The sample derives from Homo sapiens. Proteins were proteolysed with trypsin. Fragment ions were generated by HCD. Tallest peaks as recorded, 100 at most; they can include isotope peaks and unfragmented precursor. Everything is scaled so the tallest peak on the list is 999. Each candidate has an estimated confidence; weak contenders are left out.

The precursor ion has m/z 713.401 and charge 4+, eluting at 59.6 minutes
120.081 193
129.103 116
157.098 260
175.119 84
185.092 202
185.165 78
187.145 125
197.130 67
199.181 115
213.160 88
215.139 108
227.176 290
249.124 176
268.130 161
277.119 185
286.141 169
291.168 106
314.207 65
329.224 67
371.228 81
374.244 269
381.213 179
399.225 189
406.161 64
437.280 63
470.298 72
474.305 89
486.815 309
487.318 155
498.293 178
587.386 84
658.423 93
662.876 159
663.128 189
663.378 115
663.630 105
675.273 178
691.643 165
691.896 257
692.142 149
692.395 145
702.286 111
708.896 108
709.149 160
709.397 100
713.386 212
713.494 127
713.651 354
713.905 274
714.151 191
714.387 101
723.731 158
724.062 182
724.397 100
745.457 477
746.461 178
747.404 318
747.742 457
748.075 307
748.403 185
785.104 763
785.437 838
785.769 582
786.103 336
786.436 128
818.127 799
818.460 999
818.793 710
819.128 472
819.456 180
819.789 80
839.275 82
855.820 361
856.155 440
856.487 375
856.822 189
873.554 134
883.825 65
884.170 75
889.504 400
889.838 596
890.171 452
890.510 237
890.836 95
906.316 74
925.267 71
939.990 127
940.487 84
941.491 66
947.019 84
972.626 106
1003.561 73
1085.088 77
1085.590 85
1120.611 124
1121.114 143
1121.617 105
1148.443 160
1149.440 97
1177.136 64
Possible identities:
- SPTLVIAYLMMRQKMDVKSALSIVR [confident]
PTMs: none
Theoretical neutral mass: 2849.5693 Da
Cleavages seen: 16 of 24
Protein match: Dual specificity protein phosphatase 3 (DUSP3, P51452)
Precursor neutral mass: 2849.575 Da
Order taken from the database: M10-D16, S22-V24
Ions assigned: 157.098 a2; 175.119 y1; 185.092 b2; 185.165 int LV-CO; 187.145 int TL-CO; 197.130 int TL-H2O; 213.160 int LV; 215.139 int TL; 268.130 b3-H2O; 286.141 b3; 314.207 int TLV; 371.228 a4; 381.213 b4-H2O; 399.225 b4; 437.280 y8++; 470.298 a5; 474.305 y4; 486.815 y9++; 487.318 y9++ isotope; 498.293 b5; 587.386 y5; 658.423 y6; 691.643 y24++++; 691.896 y24++++ isotope; 692.142 y24++++ 2nd isotope; 692.395 y24++++ 3rd isotope; 708.896 prec-H2O++++; 709.149 prec-NH3++++; 709.397 prec-NH3++++ isotope; 723.731 y18+++; 724.062 y18+++ isotope; 724.397 y18+++ 2nd isotope; 745.457 y7; 746.461 y7 isotope; 747.404 y19+++; 747.742 y19+++ isotope; 748.075 y19+++ 2nd isotope; 748.403 y19+++ 3rd isotope; 785.104 y20+++; 785.437 y20+++ isotope; 785.769 y20+++ 2nd isotope; 786.103 y20+++ 3rd isotope; 818.127 y21+++; 818.460 y21+++ isotope; 818.793 y21+++ 2nd isotope; 819.128 y21+++ 3rd isotope; 855.820 y22+++; 856.155 y22+++ isotope; 856.487 y22+++ 2nd isotope; 856.822 y22+++ 3rd isotope; 873.554 y8; 889.504 y23+++; 889.838 y23+++ isotope; 890.171 y23+++ 2nd isotope; 890.510 y23+++ 3rd isotope; 939.990 b16++; 940.487 b16++ isotope; 947.019 y16++; 972.626 y9; 1003.561 y17++; 1085.088 y18++; 1085.590 y18++ isotope; 1120.611 y19++; 1121.114 y19++ isotope; 1121.617 y19++ 2nd isotope